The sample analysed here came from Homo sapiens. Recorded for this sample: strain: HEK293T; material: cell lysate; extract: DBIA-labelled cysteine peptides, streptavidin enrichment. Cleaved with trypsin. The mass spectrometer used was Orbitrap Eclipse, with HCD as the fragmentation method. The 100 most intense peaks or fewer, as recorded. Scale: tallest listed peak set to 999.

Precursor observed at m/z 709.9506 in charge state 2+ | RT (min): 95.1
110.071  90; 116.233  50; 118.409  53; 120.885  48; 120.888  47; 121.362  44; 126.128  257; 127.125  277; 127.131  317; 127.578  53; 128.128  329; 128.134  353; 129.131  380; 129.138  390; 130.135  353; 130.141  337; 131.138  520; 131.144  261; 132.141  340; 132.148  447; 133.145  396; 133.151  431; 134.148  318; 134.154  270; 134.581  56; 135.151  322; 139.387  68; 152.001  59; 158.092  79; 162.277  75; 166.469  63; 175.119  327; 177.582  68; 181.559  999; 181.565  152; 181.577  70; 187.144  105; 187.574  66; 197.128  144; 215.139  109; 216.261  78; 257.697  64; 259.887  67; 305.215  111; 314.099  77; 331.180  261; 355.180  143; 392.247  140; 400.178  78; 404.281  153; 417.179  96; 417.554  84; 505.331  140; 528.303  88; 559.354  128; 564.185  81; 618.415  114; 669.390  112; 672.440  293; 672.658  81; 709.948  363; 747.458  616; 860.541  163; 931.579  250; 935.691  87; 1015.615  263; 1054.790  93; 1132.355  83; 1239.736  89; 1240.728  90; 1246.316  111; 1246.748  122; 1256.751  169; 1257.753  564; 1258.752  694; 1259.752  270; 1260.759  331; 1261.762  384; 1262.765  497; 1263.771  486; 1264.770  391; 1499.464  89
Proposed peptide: [+304.2071]-VTLEIAILSR
ID confidence: very high
Calculated mass: 1417.8829 Da | Error: +2.6 ppm | Bonds covered: 7 of 9 | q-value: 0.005 | Neutral mass: 1417.887 Da
What each peak is: 126.128 -> reporter ion | 127.125 -> reporter ion | 127.131 -> reporter ion | 128.128 -> reporter ion | 128.134 -> reporter ion | 129.131 -> reporter ion | 129.138 -> reporter ion | 130.135 -> reporter ion | 130.141 -> reporter ion | 131.138 -> reporter ion | 131.144 -> reporter ion | 132.141 -> reporter ion | 132.148 -> reporter ion | 133.145 -> reporter ion | 133.151 -> reporter ion | 134.148 -> reporter ion | 134.154 -> reporter ion | 135.151 -> reporter ion | 158.092 -> y1-NH3 | 175.119 -> y1 | 305.215 -> intact tag | 404.281 -> b1 | 505.331 -> b2 | 559.354 -> y5 | 618.415 -> b3 | 672.440 -> y6 | 709.948 -> precursor++ | 747.458 -> b4 | 860.541 -> b5 | 931.579 -> b6 | 1015.615 -> y9